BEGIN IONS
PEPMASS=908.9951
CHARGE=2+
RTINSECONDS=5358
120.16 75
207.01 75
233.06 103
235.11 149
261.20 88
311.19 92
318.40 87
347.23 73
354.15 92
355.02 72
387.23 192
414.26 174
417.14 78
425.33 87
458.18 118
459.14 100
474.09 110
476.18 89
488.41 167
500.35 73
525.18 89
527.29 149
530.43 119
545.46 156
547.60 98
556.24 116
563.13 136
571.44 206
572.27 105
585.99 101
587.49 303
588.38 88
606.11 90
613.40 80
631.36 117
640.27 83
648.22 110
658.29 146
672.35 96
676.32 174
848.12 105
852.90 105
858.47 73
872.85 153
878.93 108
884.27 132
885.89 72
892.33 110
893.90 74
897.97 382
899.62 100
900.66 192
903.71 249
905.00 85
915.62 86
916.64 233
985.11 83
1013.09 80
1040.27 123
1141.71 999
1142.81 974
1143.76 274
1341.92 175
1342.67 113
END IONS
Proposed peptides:
  SFLGASLPEGADAITLVR	99%
Monoisotopic mass: 1815.9731 Da; Bonds covered: 8 of 17; Protein match: Hydroxyneurosporene methyltransferase CrtF (crtF, A0A2N9AQQ8); Protein positions: 272-289; Neutral mass: 1815.976 Da; Order not fixed by the main ion series: S1-F2, L3-A5, P8-E9, A11-D12, A13-I14, T15-R18
Fragment annotation: {"imm(F)": 120.16, "a(2)": 207.01, "b(2)": 235.11, "y(3) or b(4)-H2O": 387.23, "b(5)-H2O or y(9)++": 458.18, "b(5)": 476.18, "y(4)": 488.41, "b(6)-H2O": 545.46, "b(6)": 563.13, "y(11)++": 571.44, "b(7)-H2O": 658.29, "y(6)": 672.35, "b(7)": 676.32, "y(8)": 858.47, "y(9)": 915.62, "y(11)": 1141.71, "y(13)": 1341.92}

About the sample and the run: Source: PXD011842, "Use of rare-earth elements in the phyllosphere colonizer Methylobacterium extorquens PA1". The material is from Methylorubrum extorquens PA1. Experimental condition: strain: PA1; material: bacterial cells; setting: in planta (Arabidopsis thaliana phyllosphere). The peptides result from digestion with trypsin. The spectra come from Orbitrap Fusion, and fragmentation was by HCD. Fragment masses are of low resolution, good to about 0.5 m/z.